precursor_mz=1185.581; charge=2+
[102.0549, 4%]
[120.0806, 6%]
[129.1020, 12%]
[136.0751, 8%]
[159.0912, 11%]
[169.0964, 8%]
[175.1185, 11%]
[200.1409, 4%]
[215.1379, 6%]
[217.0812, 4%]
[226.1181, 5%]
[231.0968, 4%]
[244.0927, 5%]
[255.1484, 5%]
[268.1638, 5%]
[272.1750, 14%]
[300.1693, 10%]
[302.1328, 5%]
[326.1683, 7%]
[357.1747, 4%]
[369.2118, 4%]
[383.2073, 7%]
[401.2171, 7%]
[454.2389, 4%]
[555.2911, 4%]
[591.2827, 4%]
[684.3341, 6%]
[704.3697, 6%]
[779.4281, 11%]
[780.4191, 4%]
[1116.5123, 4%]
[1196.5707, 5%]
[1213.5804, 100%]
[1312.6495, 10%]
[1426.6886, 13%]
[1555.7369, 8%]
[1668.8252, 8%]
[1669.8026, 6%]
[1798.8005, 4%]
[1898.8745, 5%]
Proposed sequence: WLTATELENVPSLN[Ammonia-loss]DITWER
Reliability: 0.70
Close rivals: nothing close
Neutral mass: 2369.147 Da
Interpreted peaks: 102.05 -> E immonium; 159.09 -> W immonium; 175.12 -> y1; 215.14 -> LT internal; 231.10 -> TE internal; 244.09 -> EN internal; 272.18 -> a2; 300.17 -> b2; 302.13 -> ATE internal; 357.17 -> LEN internal; 383.21 -> b3-H2O; 401.22 -> b3; 454.24 -> b4-H2O; 555.29 -> b5-H2O; 591.28 -> y4; 684.33 -> b6-H2O; 704.37 -> y5; 1213.58 -> y10; 1312.65 -> y11; 1426.69 -> y12; 1555.74 -> y13; 1668.83 -> y14

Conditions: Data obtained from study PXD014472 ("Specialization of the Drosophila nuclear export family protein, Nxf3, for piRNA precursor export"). The sample was taken from Drosophila melanogaster. Recorded for this sample: strain: w1118; material: ovary; genotype: wild type (control); time: 3-5 days old; treatment: Nxf3 immunoprecipitation; extract: anti-Nxf3 immunoprecipitate, on-bead trypsin digest. Enzyme used for proteolysis: trypsin. MS2 spectra: HCD, acquired on Q Exactive HF.